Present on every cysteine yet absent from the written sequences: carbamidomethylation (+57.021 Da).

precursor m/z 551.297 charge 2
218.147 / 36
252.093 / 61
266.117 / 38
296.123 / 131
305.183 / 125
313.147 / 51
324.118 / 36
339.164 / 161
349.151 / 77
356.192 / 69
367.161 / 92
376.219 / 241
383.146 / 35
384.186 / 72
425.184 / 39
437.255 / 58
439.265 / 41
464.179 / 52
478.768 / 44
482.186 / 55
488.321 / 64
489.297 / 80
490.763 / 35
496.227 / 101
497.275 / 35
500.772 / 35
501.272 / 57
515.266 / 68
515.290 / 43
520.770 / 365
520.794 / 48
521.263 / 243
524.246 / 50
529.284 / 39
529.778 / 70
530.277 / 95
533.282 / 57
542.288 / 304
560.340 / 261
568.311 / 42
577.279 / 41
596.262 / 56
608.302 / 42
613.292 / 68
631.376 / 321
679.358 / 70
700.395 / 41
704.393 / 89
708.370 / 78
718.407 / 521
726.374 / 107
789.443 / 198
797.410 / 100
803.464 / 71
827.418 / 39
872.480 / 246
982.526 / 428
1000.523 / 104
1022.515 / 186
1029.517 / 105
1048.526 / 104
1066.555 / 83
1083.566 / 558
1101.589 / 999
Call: no confident match

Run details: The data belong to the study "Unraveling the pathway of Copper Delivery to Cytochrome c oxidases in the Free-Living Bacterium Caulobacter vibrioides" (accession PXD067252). The specimen is from Caulobacter vibrioides NA1000. The sample: strain: NA1000; material: whole cells. The protease here was trypsin. Data were collected on timsTOF Pro.